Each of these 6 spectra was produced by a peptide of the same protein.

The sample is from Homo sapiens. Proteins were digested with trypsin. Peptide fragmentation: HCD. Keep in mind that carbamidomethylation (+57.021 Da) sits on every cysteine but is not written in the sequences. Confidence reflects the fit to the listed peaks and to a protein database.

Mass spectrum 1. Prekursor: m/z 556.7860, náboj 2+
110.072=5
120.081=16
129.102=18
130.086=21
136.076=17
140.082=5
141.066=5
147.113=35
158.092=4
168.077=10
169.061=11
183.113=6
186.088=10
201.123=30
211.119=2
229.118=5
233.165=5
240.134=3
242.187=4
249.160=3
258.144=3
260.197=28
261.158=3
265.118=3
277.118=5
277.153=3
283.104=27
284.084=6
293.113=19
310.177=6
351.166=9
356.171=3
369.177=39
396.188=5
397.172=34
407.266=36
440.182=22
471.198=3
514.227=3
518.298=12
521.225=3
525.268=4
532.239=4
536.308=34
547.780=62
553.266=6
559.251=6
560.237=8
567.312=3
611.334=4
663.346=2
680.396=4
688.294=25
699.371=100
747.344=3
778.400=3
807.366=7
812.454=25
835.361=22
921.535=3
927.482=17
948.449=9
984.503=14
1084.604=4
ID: QGN(+0.98)LYEFLK (prob. 99%)
Identified fragments:
110.072=5 unknown
120.081=16 imm F
129.102=18 y1-18
130.086=21 y1-17
136.076=17 imm Y
140.082=5 unknown
141.066=5 unknown
147.113=35 y1
158.092=4 a2
168.077=10 b2-18
169.061=11 b2-17
183.113=6 unknown
186.088=10 b2
201.123=30 internal N(+0.98)L-28
211.119=2 unknown
229.118=5 internal N(+0.98)L
233.165=5 internal FL-28
240.134=3 unknown
242.187=4 y2-18
249.160=3 internal LY-28
258.144=3 unknown
260.197=28 y2
261.158=3 internal FL
265.118=3 internal YE-28
277.118=5 internal EF
277.153=3 internal LY
283.104=27 b3-18
284.084=6 b3-17
293.113=19 internal YE
310.177=6 unknown
351.166=9 unknown
356.171=3 unknown
369.177=39 unknown
396.188=5 b4-18
397.172=34 b4-17
407.266=36 y3
440.182=22 internal YEF
471.198=3 unknown
514.227=3 unknown
518.298=12 y4-18
521.225=3 internal N(+0.98)LYE
525.268=4 unknown
532.239=4 unknown
536.308=34 y4
547.780=62 prec-18^2
553.266=6 internal LYEF
559.251=6 b5-18
560.237=8 b5-17
567.312=3 unknown
611.334=4 unknown
663.346=2 unknown
680.396=4 unknown
688.294=25 b6-18
699.371=100 y5
747.344=3 unknown
778.400=3 unknown
807.366=7 unknown
812.454=25 y6
835.361=22 b7-18
921.535=3 unknown
927.482=17 y7
948.449=9 b8-18
984.503=14 y8
1084.604=4 unknown

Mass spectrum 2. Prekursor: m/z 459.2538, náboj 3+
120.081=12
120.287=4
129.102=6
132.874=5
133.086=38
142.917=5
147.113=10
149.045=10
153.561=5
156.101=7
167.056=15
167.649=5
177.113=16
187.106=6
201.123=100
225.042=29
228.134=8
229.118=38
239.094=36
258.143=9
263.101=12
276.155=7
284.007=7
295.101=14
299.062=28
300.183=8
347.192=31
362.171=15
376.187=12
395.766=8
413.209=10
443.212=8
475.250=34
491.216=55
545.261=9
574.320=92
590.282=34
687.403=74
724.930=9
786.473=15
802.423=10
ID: DLFDVVIVQAEK (prob. 99%)
Identified fragments:
120.081=12 imm F
120.287=4 unknown
129.102=6 y1-18
132.874=5 unknown
133.086=38 unknown
142.917=5 unknown
147.113=10 y1
149.045=10 unknown
153.561=5 unknown
156.101=7 unknown
167.056=15 unknown
167.649=5 unknown
177.113=16 unknown
187.106=6 unknown
201.123=100 a2
225.042=29 unknown
228.134=8 internal VQ
229.118=38 b2
239.094=36 unknown
258.143=9 y2-18
263.101=12 internal FD
276.155=7 y2
284.007=7 unknown
295.101=14 unknown
299.062=28 unknown
300.183=8 unknown
347.192=31 y3
362.171=15 internal FDV
376.187=12 b3
395.766=8 unknown
413.209=10 unknown
443.212=8 unknown
475.250=34 y4
491.216=55 b4
545.261=9 unknown
574.320=92 y5
590.282=34 b5
687.403=74 y6
724.930=9 unknown
786.473=15 y7
802.423=10 b7

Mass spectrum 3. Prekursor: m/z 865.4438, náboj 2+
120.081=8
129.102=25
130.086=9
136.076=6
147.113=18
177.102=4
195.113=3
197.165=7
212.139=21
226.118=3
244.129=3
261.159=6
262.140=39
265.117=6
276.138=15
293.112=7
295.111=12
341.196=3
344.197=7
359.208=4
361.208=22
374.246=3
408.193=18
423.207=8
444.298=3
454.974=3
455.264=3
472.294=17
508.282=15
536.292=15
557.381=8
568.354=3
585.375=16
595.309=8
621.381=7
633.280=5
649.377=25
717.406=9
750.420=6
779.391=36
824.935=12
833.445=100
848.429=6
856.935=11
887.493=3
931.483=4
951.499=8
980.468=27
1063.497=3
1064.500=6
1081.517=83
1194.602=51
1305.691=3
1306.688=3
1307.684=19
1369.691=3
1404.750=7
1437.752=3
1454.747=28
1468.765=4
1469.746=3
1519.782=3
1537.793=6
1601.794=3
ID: KM(+15.99)FLITNSPSSFVDK (prob. 99%)
Identified fragments:
120.081=8 imm F
129.102=25 y1-18
130.086=9 y1-17
136.076=6 unknown
147.113=18 y1
177.102=4 unknown
195.113=3 unknown
197.165=7 unknown
212.139=21 b2-64
226.118=3 unknown
244.129=3 y2-18
261.159=6 internal FL
262.140=39 y2
265.117=6 unknown
276.138=15 b2
293.112=7 unknown
295.111=12 internal M(+15.99)F
341.196=3 unknown
344.197=7 unknown
359.208=4 b3-64
361.208=22 y3
374.246=3 internal FLI
408.193=18 internal M(+15.99)FL
423.207=8 b3
444.298=3 unknown
454.974=3 unknown
455.264=3 unknown
472.294=17 b4-64
508.282=15 y4
536.292=15 b4
557.381=8 unknown
568.354=3 unknown
585.375=16 b5-64
595.309=8 y5
621.381=7 a5
633.280=5 unknown
649.377=25 b5
717.406=9 unknown
750.420=6 b6
779.391=36 y7
824.935=12 unknown
833.445=100 prec-64^2
848.429=6 unknown
856.935=11 prec-17^2
887.493=3 unknown
931.483=4 unknown
951.499=8 b8
980.468=27 y9
1063.497=3 y10-18
1064.500=6 y10-17
1081.517=83 y10
1194.602=51 y11
1305.691=3 b12-64
1306.688=3 b12-64 isotope
1307.684=19 y12
1369.691=3 b12
1404.750=7 b13-64
1437.752=3 unknown
1454.747=28 y13
1468.765=4 b13
1469.746=3 unknown
1519.782=3 b14-64
1537.793=6 y14-64
1601.794=3 y14

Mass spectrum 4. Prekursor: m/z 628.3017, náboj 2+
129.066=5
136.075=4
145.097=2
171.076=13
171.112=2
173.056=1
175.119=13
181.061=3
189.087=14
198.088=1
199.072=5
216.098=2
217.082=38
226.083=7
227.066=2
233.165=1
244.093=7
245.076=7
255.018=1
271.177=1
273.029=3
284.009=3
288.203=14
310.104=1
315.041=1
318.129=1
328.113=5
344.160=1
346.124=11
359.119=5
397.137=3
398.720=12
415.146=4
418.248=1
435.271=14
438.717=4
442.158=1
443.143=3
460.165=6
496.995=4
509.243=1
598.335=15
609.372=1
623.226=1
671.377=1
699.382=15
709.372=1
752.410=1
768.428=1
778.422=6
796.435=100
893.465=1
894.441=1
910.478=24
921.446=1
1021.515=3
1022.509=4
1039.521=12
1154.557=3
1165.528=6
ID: TDQ(+0.98)NPTYFLR (prob. 99%)
Identified fragments:
129.066=5 unknown
136.075=4 imm Y
145.097=2 unknown
171.076=13 unknown
171.112=2 unknown
173.056=1 unknown
175.119=13 y1
181.061=3 unknown
189.087=14 a2
198.088=1 unknown
199.072=5 b2-18
216.098=2 internal Q(+0.98)N-28
217.082=38 b2
226.083=7 unknown
227.066=2 unknown
233.165=1 unknown
244.093=7 internal Q(+0.98)N
245.076=7 internal DQ(+0.98)
255.018=1 unknown
271.177=1 y2-17
273.029=3 unknown
284.009=3 unknown
288.203=14 y2
310.104=1 unknown
315.041=1 unknown
318.129=1 a3
328.113=5 b3-18
344.160=1 unknown
346.124=11 b3
359.119=5 internal DQ(+0.98)N
397.137=3 unknown
398.720=12 y6^2
415.146=4 unknown
418.248=1 y3-17
435.271=14 y3
438.717=4 unknown
442.158=1 b4-18
443.143=3 b4-17
460.165=6 b4
496.995=4 unknown
509.243=1 internal PTYF
598.335=15 y4
609.372=1 unknown
623.226=1 unknown
671.377=1 unknown
699.382=15 y5
709.372=1 unknown
752.410=1 unknown
768.428=1 unknown
778.422=6 y6-18
796.435=100 y6
893.465=1 unknown
894.441=1 unknown
910.478=24 y7
921.446=1 unknown
1021.515=3 y8-18
1022.509=4 y8-18 isotope
1039.521=12 y8
1154.557=3 y9
1165.528=6 unknown

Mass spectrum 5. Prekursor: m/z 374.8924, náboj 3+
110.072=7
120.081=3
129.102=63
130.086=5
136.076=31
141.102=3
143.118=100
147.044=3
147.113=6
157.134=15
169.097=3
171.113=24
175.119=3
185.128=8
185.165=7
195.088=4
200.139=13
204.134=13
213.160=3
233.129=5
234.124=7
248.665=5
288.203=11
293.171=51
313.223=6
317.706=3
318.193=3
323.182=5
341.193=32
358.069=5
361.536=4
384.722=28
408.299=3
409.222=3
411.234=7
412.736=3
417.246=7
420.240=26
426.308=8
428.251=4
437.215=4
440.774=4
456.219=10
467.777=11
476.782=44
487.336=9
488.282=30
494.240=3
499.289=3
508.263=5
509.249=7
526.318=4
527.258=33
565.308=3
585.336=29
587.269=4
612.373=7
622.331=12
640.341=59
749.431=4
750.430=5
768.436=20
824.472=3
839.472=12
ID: AVLAKLADHGK (prob. 99%)
Identified fragments:
110.072=7 imm H
120.081=3 unknown
129.102=63 y1-18
130.086=5 y1-17
136.076=31 unknown
141.102=3 unknown
143.118=100 a2
147.044=3 unknown
147.113=6 y1
157.134=15 internal LA-28
169.097=3 unknown
171.113=24 b2
175.119=3 unknown
185.128=8 internal LA
185.165=7 internal VL-28
195.088=4 internal HG
200.139=13 internal AK
204.134=13 y2
213.160=3 internal VL
233.129=5 unknown
234.124=7 unknown
248.665=5 unknown
288.203=11 unknown
293.171=51 unknown
313.223=6 internal LAK
317.706=3 unknown
318.193=3 y9^3
323.182=5 y3-18
341.193=32 y3
358.069=5 unknown
361.536=4 unknown
384.722=28 y7^2
408.299=3 unknown
409.222=3 unknown
411.234=7 y8-18^2
412.736=3 unknown
417.246=7 unknown
420.240=26 y8^2
426.308=8 internal LAKL
428.251=4 internal KLAD
437.215=4 internal LADH
440.774=4 unknown
456.219=10 y4
467.777=11 y9-18^2
476.782=44 y9^2
487.336=9 unknown
488.282=30 unknown
494.240=3 unknown
499.289=3 unknown
508.263=5 unknown
509.249=7 y5-18
526.318=4 y10^2
527.258=33 y5
565.308=3 unknown
585.336=29 unknown
587.269=4 unknown
612.373=7 unknown
622.331=12 y6-18
640.341=59 y6
749.431=4 unknown
750.430=5 y7-18
768.436=20 y7
824.472=3 unknown
839.472=12 y8

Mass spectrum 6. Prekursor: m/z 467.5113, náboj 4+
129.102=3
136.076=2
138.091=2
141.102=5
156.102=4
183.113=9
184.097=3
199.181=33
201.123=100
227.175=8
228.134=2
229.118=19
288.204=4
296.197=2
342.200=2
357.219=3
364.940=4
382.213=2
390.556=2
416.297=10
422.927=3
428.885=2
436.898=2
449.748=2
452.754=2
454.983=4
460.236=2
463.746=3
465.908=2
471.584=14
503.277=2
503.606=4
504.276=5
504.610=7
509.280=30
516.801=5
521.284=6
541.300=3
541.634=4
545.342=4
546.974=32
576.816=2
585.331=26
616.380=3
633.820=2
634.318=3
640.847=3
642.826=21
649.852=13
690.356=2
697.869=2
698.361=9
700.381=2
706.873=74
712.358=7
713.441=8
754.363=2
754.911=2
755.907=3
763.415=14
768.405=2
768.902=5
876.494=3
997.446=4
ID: DLLINEHRYPAEIRK (prob. 99%)
Identified fragments:
129.102=3 y1-18
136.076=2 imm Y
138.091=2 unknown
141.102=5 unknown
156.102=4 unknown
183.113=9 unknown
184.097=3 unknown
199.181=33 internal LL-28
201.123=100 a2
227.175=8 internal LL
228.134=2 internal IN
229.118=19 b2
288.204=4 unknown
296.197=2 unknown
342.200=2 b3
357.219=3 y6^2
364.940=4 unknown
382.213=2 y12^4
390.556=2 y9^3
416.297=10 y3
422.927=3 unknown
428.885=2 unknown
436.898=2 unknown
449.748=2 unknown
452.754=2 unknown
454.983=4 unknown
460.236=2 unknown
463.746=3 unknown
465.908=2 unknown
471.584=14 y11^3
503.277=2 unknown
503.606=4 unknown
504.276=5 unknown
504.610=7 unknown
509.280=30 y12^3
516.801=5 y8^2
521.284=6 unknown
541.300=3 unknown
541.634=4 unknown
545.342=4 y4
546.974=32 y13^3
576.816=2 y9-17^2
585.331=26 y9^2
616.380=3 y5
633.820=2 unknown
634.318=3 unknown
640.847=3 y10-18^2
642.826=21 unknown
649.852=13 y10^2
690.356=2 unknown
697.869=2 y11-18^2
698.361=9 unknown
700.381=2 unknown
706.873=74 y11^2
712.358=7 unknown
713.441=8 unknown
754.363=2 unknown
754.911=2 unknown
755.907=3 unknown
763.415=14 y12^2
768.405=2 unknown
768.902=5 unknown
876.494=3 y7
997.446=4 unknown

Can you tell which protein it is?
5'-nucleotidase domain-containing protein 3 (NT5DC3, Q86UY8).

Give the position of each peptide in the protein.
DLLINEHRYPAEIRK (124-138), AVLAKLADHGK (283-293), KMFLITNSPSSFVDK (294-308), DLFDVVIVQAEK (320-331), QGNLYEFLK (367-375), TDQNPTYFLR (482-491).

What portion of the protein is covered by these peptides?
The coverage comes to 72 of 548 residues, or 13%.